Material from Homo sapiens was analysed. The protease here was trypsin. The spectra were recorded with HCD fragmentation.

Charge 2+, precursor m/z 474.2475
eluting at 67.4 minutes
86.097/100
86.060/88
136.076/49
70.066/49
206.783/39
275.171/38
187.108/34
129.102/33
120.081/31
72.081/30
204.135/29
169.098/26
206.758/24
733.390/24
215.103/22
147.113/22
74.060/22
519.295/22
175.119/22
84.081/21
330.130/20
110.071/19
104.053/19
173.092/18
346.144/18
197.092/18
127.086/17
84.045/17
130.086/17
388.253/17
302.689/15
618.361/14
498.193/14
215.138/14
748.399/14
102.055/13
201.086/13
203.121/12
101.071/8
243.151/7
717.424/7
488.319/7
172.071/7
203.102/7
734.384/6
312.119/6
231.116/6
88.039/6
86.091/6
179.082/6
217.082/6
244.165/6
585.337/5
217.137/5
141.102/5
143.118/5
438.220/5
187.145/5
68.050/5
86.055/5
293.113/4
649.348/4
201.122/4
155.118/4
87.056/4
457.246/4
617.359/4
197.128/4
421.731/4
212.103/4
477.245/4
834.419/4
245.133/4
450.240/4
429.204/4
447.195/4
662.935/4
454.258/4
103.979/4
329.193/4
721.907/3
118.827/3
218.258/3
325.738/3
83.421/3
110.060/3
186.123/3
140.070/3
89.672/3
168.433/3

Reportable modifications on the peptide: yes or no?
Yes. To be listed: acetylation on the N-terminus.

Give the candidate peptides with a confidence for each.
{"(+42.01)-ATDVMIAGK": "high, 99%"}

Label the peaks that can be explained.
V immonium (72.081), T immonium (74.060), K-NH3 immonium (84.081), a1 (86.060), L/I immonium (86.097), D immonium (88.039), M immonium (104.053), y1-H2O (129.102), y1-NH3 (130.086), y1 (147.113), y2-H2O (186.123), a2 (187.108), b2-H2O (197.092), int VM-CO (203.121), y2 (204.135), b2 (215.103), int TD (217.082), int MI-CO (217.137), int VM (231.116), int MI (245.133), y3 (275.171), b3-H2O (312.119), b3 (330.130), int DVM (346.144), y4 (388.253), b4 (429.204), y5 (519.295), y6 (618.361), y7 (733.390)

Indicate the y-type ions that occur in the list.
y1, y2, y3, y4, y5, y6 and y7.

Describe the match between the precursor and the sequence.
The calculated m/z is 474.2470, so the error is +1.1 ppm.

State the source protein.
Adenosylhomocysteinase (AHCY, P23526), residues 206 to 214.